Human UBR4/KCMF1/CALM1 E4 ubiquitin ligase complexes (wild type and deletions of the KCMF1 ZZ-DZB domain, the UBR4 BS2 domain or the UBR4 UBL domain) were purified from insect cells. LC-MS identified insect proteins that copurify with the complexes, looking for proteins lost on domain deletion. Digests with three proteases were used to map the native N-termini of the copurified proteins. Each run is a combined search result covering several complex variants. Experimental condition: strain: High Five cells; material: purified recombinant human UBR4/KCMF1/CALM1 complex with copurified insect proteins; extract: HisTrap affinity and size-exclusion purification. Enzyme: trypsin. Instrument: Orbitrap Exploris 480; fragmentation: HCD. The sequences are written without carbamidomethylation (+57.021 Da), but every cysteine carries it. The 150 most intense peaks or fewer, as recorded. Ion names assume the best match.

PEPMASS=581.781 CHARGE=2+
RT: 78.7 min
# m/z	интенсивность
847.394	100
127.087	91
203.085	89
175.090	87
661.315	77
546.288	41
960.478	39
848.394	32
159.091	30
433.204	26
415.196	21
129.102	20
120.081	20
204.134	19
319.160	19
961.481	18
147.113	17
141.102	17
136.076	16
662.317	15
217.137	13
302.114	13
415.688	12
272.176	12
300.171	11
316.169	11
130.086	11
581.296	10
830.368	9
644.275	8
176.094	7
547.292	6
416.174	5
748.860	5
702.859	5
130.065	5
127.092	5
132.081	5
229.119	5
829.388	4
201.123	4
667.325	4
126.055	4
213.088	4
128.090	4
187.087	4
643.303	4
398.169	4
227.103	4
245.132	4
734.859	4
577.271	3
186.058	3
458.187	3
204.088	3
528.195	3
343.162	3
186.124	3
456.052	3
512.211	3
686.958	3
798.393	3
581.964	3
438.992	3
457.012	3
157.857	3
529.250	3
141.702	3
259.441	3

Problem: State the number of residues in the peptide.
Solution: Residue count: 10.

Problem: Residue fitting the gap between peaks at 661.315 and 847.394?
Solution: Taking the difference yields 186.079, in agreement with tryptophan (W), residue mass 186.079.

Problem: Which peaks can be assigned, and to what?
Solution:
mz,ion
147.113,y1 +K
204.134,y2 +G
319.160,y3 +D
433.204,y4 +N
546.288,y5 +L
661.315,y6 +D
847.394,y7 +W
960.478,y8 +L
203.085,b2 +AM
316.169,b3 +L
129.102,y1-H2O
130.086,y1-NH3
186.124,y2-H2O
415.196,y4-H2O
416.174,y4-NH3
643.303,y6-H2O
829.388,y7-H2O
830.368,y7-NH3
415.688,y7-NH3++
175.090,a2
201.123,int DL-CO
217.137,int ML-CO
229.119,int DL
245.132,int ML
272.176,int LW-CO
300.171,int LW
302.114,int WD
343.162,int DLN
458.187,int DLND
159.091,imm. W
176.094,a2 iso1
204.088,b2 iso1
547.292,y5 iso1
662.317,y6 iso1
848.394,y7 iso1
961.481,y8 iso1

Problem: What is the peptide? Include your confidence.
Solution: AMLWDLNDGK - confident

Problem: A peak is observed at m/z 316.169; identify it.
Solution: The peak at m/z 316.169 is assigned to b3, which represents the first 3 residues (AML), charge 1+.

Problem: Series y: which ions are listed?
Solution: y1, y2, y3, y4, y5, y6, y7 and y8.

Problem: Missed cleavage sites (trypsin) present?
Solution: No missed sites.